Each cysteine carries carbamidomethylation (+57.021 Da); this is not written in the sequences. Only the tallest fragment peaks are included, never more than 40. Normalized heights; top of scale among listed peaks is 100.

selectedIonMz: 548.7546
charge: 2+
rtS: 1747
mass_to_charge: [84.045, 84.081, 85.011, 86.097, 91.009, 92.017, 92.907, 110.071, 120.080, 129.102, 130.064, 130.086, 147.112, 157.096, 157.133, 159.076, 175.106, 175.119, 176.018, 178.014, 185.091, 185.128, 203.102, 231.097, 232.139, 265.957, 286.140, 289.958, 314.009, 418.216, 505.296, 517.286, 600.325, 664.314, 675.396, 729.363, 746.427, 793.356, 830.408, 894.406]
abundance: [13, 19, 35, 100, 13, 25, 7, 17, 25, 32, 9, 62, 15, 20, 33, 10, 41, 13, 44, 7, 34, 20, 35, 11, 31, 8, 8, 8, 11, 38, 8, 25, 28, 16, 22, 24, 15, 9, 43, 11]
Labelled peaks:
ion	m/z
y1 +R	175.119
y2 +G	232.139
y3 +W	418.216
y4 +V	517.286
y5 +M[+15.9949]	664.314
y6 +E	793.356
y7 +T	894.406
b2 +TT	203.102
y5-CH4SO	600.325
y6-CH4SO	729.363
y7-CH4SO	830.408
b2-H2O	185.091
b3-H2O	286.140
a2	175.106
imm(E-H2O)	84.045
Peptide candidates:
1. TTTEM[+15.9949]VWGR - secure, 99%
PTMs: oxidation on M5; Calculated mass: 1095.5019 Da; Matched intensity: 39%; Backbone bonds with an ion: 7 of 8; Organism: Nitrospira moscoviensis; Observed mass: 1095.495 Da; Order not fixed by the main ion series: none

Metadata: In terms of species, the sample is from Nitrospira moscoviensis. Sample details: run type: fraction series; strain: M-1; genome: NZ_CP011801.1; material: cells; medium: NOB mineral salts medium with nitrite; setting: membrane bioreactor, steady state; extract: soluble protein fraction, high pH reversed-phase fractionated; fraction: high pH fraction 4. Proteins were digested with trypsin. Acquisition instrument: Q Exactive.